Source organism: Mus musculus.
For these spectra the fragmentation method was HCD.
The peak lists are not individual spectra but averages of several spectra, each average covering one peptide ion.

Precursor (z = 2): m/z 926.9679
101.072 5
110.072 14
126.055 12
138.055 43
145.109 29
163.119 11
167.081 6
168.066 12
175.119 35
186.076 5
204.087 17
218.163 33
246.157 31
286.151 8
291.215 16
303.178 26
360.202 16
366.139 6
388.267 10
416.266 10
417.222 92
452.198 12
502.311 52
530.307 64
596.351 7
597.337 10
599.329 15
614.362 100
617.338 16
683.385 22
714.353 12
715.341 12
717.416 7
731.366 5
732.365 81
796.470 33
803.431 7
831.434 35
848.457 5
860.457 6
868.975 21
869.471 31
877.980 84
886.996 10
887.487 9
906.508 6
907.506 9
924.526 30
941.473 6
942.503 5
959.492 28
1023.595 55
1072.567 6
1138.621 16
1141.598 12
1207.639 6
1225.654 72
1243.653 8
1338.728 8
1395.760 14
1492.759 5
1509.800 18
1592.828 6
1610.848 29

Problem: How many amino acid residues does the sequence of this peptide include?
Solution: A total of 15 residues.

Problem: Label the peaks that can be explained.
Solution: {"immonium Q": 101.07, "tag ion": 145.11, "y1+": 175.12, "a1+": 218.16, "b1+": 246.16, "y2-NH3+": 286.15, "y2+": 303.18, "b2+": 360.20, "y3+": 416.27, "b3+": 417.22, "a4+": 502.31, "b4+": 530.31, "y5-H2O+": 596.35, "y5-NH3+": 597.34, "b5-H2O+": 599.33, "y5+": 614.36, "b5+": 617.34, "y6-H3PO4+": 683.39, "b6-H2O+": 714.35, "b6-NH3+": 715.34, "b6+": 732.37, "y7-H3PO4+": 796.47, "a7+": 803.43, "b7+": 831.43, "p-H3PO4++": 877.98, "y8-H3PO4+": 924.53, "b8-H2O+": 941.47, "b8+": 959.49, "y9-H3PO4+": 1023.60, "y10-H3PO4+": 1138.62, "b10-H3PO4+": 1141.60, "y11-H3PO4+": 1225.65, "y12-H3PO4+": 1338.73, "y13-H3PO4+": 1395.76, "y14-H3PO4+": 1509.80}

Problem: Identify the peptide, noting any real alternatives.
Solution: [iTRAQ4plex]-TNGISDVQIS[Phospho]PTLQR, probability 0.99

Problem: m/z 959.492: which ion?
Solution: m/z 959.492 is due to b8+, that is, the first 8 residues (TNGISDVQ), charge 1+.

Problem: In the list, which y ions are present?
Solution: y1, y2, y3 and y5.

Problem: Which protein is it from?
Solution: Tyrosine-protein kinase JAK2 (Jak2, Q62120), residues 514 to 528.